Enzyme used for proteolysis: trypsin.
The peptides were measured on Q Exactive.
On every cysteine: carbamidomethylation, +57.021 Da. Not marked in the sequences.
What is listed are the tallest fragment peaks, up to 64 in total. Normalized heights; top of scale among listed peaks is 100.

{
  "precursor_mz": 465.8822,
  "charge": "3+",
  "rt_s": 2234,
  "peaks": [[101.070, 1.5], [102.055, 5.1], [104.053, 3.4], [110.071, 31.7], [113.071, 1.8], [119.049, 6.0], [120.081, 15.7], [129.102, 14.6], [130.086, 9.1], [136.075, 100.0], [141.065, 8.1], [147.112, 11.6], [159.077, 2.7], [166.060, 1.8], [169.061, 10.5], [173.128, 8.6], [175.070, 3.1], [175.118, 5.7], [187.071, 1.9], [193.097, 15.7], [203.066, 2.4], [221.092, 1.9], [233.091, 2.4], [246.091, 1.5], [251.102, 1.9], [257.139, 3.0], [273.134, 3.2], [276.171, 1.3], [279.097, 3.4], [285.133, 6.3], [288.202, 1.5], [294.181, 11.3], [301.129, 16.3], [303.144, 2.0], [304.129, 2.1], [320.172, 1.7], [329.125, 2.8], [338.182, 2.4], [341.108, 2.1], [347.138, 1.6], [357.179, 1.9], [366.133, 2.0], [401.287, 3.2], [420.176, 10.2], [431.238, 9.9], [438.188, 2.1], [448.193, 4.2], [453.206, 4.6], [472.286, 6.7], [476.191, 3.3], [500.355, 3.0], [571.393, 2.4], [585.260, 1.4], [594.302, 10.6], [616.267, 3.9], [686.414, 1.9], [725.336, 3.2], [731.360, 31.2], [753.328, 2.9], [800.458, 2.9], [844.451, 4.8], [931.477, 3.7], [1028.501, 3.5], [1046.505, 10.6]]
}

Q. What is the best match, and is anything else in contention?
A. EGYDSIHYHFK, 99%

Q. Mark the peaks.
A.
  147.112 y1
  294.181 y2
  431.238 y3
  594.302 y4
  731.360 y5
  844.451 y6
  931.477 y7
  1046.505 y8
  187.071 b2
  129.102 y1-H2O
  130.086 y1-NH3
  276.171 y2-H2O
  1028.501 y8-H2O
  169.061 b2-H2O
  102.055 a1
  159.077 a2
  175.070 int(DS-CO)
  193.097 int(GY-CO)
  203.066 int(DS)
  221.092 int(GY)
  251.102 int(YD-CO)
  257.139 int(HF-CO)
  273.134 int(HY-CO)
  279.097 int(YD)
  285.133 int(HF)
  301.129 int(HY)
  320.172 int(SIH-H2O)
  338.182 int(SIH)
  438.188 int(HYH)
  453.206 int(DSIH)
  585.260 int(HYHF)
  110.071 imm. H
  120.081 imm. F
  136.075 imm. Y
Further peaks fit a co-eluting peptide: EGGDAVILR [z=2] - y1 175.118, y2 288.202, y3 401.287, y4 500.355, y5 571.393, y6 686.414, y8 800.458